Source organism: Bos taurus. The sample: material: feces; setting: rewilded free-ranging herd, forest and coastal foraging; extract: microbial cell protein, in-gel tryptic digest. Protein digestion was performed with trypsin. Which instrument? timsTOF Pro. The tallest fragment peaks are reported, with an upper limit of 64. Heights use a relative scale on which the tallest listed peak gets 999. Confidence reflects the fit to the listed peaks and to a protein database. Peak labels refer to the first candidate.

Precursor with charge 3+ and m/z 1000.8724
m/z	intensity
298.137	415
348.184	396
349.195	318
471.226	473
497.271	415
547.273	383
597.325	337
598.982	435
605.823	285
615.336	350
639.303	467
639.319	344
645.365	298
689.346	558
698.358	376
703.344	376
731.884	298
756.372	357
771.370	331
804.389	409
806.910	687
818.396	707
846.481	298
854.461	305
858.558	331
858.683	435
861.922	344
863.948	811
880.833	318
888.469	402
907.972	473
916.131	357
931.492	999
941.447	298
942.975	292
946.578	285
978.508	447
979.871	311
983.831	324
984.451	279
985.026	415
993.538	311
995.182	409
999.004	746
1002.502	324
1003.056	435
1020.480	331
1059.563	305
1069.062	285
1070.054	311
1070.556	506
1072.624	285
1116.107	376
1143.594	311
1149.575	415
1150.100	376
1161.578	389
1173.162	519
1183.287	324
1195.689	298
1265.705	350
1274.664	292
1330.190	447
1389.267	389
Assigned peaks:
471.226: b4
639.303: b6-H2O
698.358: b12-NH3²⁺
806.910: b14²⁺
995.182: prec-NH3³⁺
1059.563: y19²⁺
1069.062: b20-H2O²⁺
1116.107: y20²⁺
1265.705: y23²⁺
First choice: [Carbamidomethyl]-AVDQSVLLM[Oxidation]RPEAELSAATVYNLLPVK (confidence 35%) / none of these (confidence 65%)
Precursor neutral mass: 2999.595 Da